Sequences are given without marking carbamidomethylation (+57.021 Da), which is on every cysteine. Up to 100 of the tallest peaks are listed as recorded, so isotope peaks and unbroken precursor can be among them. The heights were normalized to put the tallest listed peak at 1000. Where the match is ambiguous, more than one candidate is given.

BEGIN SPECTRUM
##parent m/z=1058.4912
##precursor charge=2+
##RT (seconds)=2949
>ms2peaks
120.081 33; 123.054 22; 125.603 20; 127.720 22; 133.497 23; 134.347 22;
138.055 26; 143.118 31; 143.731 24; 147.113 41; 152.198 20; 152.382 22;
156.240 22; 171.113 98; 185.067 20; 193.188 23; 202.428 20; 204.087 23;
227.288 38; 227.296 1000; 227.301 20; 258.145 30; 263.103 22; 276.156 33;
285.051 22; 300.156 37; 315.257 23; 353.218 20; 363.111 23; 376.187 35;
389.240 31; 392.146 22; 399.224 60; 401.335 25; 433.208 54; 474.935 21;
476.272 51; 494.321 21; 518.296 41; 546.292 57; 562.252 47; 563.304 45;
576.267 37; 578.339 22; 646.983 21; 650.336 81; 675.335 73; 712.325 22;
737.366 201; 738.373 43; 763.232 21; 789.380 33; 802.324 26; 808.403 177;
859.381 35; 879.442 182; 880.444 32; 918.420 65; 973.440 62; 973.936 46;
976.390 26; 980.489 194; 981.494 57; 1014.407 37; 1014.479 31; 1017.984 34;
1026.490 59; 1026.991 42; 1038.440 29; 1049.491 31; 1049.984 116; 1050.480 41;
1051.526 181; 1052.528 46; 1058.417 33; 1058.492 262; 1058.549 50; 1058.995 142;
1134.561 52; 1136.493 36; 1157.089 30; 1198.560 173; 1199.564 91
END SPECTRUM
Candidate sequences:
1. VALDFENEM[Oxidation]ATAASSSSLEK (prob. 0.99)
Modified residues: oxidation on M9
Theoretical neutral mass: 2114.9678 Da
Intensity explained: 62%
Bonds covered: 17 of 19
Specificity: one end was not made by the enzyme
Ions assigned: imm. F 120.081; a2 143.118; y1 147.113; b2 171.113; y2-H2O 258.145; int(DF) 263.103; y2 276.156; int(ALD) 300.156; int(LDF) 376.187; y3 389.240; int(DFE) 392.146; b4 399.224; y4 476.272; a5 518.296; b5 546.292; y5 563.304; y6 650.336; b6 675.335; y14-H2O^2 712.325; y7 737.366; y7 isotope 738.373; b7 789.380; y8 808.403; y16^2 859.381; y9 879.442; y9 isotope 880.444; b8 918.420; y18^2 973.440; y18^2 isotope 973.936; y10 980.489; y10 isotope 981.494; precursor-CH4SO^2 1026.490; precursor-CH4SO^2 isotope 1026.991; precursor-H2O^2 1049.491; precursor-NH3^2 1049.984; precursor-NH3^2 isotope 1050.480; y11 1051.526; y11 isotope 1052.528; precursor^2 1058.492; precursor^2 isotope 1058.995; y12-CH4SO 1134.561; b10 1136.493; y12 1198.560; y12 isotope 1199.564

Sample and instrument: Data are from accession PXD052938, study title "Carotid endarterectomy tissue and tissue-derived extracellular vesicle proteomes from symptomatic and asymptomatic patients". Material from Homo sapiens was analysed. Peptides were produced with trypsin as the protease. Setup: Orbitrap Exploris 480, HCD.